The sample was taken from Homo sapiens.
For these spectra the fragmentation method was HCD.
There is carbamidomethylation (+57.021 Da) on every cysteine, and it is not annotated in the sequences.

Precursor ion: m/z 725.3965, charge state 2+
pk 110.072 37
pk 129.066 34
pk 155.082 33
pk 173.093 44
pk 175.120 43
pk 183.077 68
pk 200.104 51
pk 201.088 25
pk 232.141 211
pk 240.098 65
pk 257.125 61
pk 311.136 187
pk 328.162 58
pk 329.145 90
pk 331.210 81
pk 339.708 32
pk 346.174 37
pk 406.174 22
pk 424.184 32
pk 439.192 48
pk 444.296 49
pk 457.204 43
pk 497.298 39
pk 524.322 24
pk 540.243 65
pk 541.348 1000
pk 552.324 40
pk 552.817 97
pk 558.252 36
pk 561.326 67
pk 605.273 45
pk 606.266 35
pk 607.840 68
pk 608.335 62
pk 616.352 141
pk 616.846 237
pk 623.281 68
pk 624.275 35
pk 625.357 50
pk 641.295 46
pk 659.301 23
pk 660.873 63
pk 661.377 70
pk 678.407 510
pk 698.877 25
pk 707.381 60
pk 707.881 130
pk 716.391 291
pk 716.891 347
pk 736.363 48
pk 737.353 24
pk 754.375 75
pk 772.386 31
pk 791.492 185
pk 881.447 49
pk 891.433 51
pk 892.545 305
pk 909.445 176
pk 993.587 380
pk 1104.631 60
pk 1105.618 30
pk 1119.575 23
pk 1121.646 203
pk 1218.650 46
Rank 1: EAQQTTLHPLVGR, 99%
Modified residues: none
Calculated mass: 1448.7736 Da
Cleavages seen: 12 of 12
Protein match: Alpha-sarcoglycan (SGCA, Q16586)
Position in protein: 22-34
Order taken from the database: none
Fragment assignments:
mz,ion
110.072,immonium H
173.093,a2+
175.120,y1+
183.077,b2-H2O+
200.104,AQ internal
201.088,b2+
232.141,y2+
257.125,QQ internal
311.136,b3-H2O+
328.162,AQQ internal
329.145,b3+
331.210,y3+
339.708,y6++
439.192,b4-H2O+
444.296,y4+
457.204,b4+
497.298,y9++
524.322,y5-NH3+
540.243,b5-H2O+
541.348,y5+
552.324,y10-H2O++
552.817,y10-NH3++
558.252,b5+
561.326,y10++
616.352,y11-H2O++
616.846,y11-NH3++
625.357,y11++
641.295,b6-H2O+
659.301,b6+
660.873,y12++
661.377,y6-NH3+
678.407,y6+
716.391,prec-H2O++
716.891,prec-H2O++ 13C
754.375,b7-H2O+
772.386,b7+
791.492,y7+
881.447,a8+
891.433,b8-H2O+
892.545,y8+
909.445,b8+
993.587,y9+
1119.575,b10+
1121.646,y10+
1218.650,b11+